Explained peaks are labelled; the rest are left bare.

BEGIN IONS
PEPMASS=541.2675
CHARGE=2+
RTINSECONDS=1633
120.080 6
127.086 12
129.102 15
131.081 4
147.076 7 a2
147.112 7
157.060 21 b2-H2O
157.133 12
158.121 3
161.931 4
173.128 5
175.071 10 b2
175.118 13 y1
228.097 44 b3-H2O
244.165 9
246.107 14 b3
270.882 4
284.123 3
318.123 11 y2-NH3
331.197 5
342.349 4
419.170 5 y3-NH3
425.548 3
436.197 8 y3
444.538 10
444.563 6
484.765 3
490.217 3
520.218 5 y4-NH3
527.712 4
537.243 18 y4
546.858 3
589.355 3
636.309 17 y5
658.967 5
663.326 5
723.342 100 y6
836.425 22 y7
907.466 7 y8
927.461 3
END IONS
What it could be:
1. SSAISVTTC[+57.0215]R - confident
Modifications: carbamidomethylation on C9; Chemical formula: C42H76N14O17S; Monoisotopic mass: 1080.5234 Da; Explained intensity: 68%; Backbone bonds with an ion: 7 of 9; Source protein: Titin (TTN, Q8WZ42); Protein's organism: Homo sapiens; Neutral mass: 1080.520 Da; Residues whose order the peaks leave open: T8-C9

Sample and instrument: The sample under study is from Homo sapiens. Sample conditions: clinical group: histologically normal; time: adult; material: heart; extract: basic reversed-phase peptide fractionation; method: basic reversed-phase fractionation, LTQ Orbitrap Elite; fraction: 20. Fragmentation: HCD.